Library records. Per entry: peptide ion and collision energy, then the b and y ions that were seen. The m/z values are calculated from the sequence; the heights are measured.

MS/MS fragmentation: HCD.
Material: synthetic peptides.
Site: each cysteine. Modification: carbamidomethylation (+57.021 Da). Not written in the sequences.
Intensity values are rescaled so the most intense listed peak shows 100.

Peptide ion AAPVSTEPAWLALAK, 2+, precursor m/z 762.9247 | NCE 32
143.081 (7)(b(2)+) 147.113 (19)(y(1)+) 218.150 (15)(y(2)+) 240.134 (44)(b(3)+) 331.234 (12)(y(3)+) 339.203 (15)(b(4)+) 402.271 (18)(y(4)+) 515.355 (10)(y(5)+) 691.888 (24)(y(13)++) 869.524 (100)(y(8)+)
998.567 (17)(y(9)+) 1099.615 (25)(y(10)+) 1186.647 (79)(y(11)+) 1285.715 (14)(y(12)+)

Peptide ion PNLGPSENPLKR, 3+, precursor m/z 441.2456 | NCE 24
175.119 (12)(y(1)+) 212.103 (51)(b(2)+) 257.179 (20)(y(4)++) 303.214 (4)(y(2)+) 314.200 (21)(y(5)++) 325.187 (18)(b(3)+) 382.208 (10)(b(4)+) 416.298 (5)(y(3)+) 422.238 (6)(y(7)++) 470.764 (53)(y(8)++)
499.275 (100)(y(9)++) 513.351 (34)(y(4)+) 555.817 (82)(y(10)++) 566.293 (7)(b(6)+) 612.838 (67)(y(11)++) 627.394 (13)(y(5)+) 695.336 (9)(b(7)+) 756.436 (4)(y(6)+) 843.468 (5)(y(7)+) 940.521 (3)(y(8)+)
997.543 (6)(y(9)+)

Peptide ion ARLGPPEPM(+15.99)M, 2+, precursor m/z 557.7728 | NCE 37
150.058 (5)(y(1)+) 228.146 (6)(b(2)+) 248.156 (11)(b(5)++) 296.682 (17)(b(6)++) 297.094 (20)(y(2)+) 341.230 (3)(b(3)+) 361.203 (2)(b(7)++) 394.146 (48)(y(3)+) 398.251 (13)(b(4)+) 409.730 (4)(b(8)++)
495.304 (9)(b(5)+) 592.357 (4)(b(6)+) 717.295 (2)(y(6)+) 721.399 (100)(b(7)+) 818.452 (2)(b(8)+) 965.487 (2)(b(9)+)

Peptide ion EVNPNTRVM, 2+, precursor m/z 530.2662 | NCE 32
150.058 (61)(y(1)+) 229.118 (69)(b(2)+) 249.127 (10)(y(2)+) 343.161 (10)(b(3)+) 359.189 (100)(y(6)++) 405.228 (33)(y(3)+) 506.276 (79)(y(4)+)

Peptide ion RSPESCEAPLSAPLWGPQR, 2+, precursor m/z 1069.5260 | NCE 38
175.119 (95)(y(1)+) 244.140 (25)(b(2)+) 400.230 (13)(y(3)+) 457.252 (47)(y(4)+) 470.236 (46)(b(4)+) 643.331 (28)(y(5)+) 717.298 (8)(b(6)+) 846.341 (76)(b(7)+) 853.468 (66)(y(7)+) 917.378 (50)(b(8)+)
924.505 (32)(y(8)+) 1011.537 (13)(y(9)+) 1214.547 (26)(b(11)+) 1221.674 (100)(y(11)+) 1285.584 (48)(b(12)+) 1292.711 (70)(y(12)+) 1421.754 (14)(y(13)+) 1495.721 (9)(b(14)+) 1668.816 (12)(y(15)+) 1894.912 (10)(y(17)+)